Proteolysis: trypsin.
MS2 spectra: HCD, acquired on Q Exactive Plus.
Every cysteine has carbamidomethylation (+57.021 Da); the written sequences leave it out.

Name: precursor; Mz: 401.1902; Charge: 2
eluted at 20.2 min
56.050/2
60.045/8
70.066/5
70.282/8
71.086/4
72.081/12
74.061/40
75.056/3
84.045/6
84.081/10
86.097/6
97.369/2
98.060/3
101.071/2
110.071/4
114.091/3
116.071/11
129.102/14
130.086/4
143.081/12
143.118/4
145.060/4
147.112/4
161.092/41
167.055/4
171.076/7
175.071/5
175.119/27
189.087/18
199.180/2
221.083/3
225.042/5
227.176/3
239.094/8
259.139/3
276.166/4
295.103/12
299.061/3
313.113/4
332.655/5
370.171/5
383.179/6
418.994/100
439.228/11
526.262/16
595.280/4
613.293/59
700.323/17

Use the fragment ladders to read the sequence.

Precursor at m/z 401.1902 and 2+, hence neutral mass 800.366 Da.

y ions read from the C-terminal end; the starting point is water plus a proton (19.018):
y1 175.119: +156.101 = R
y2 276.166: +101.047 = T
y3 439.228: +163.062 = Y
y4 526.262: +87.034 = S
y5 613.293: +87.031 = S
y6 700.323: +87.030 = S
Going from the last y ion to the whole peptide (MH+): 101.05 = T

This spectrum was matched to TSSSYTR, which has a computed mass of 800.366 Da.

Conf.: 99%
Assignments: 175.119 (y1+), 276.166 (y2+), 439.228 (y3+), 526.262 (y4+), 613.293 (y5+), 700.323 (y6+), 189.087 (b2+), 259.139 (y2-NH3+), 595.280 (y5-H2O+), 171.076 (b2-H2O+), 74.061 (a1+), 161.092 (a2+), 175.071 (int SS), 60.045 (immonium S)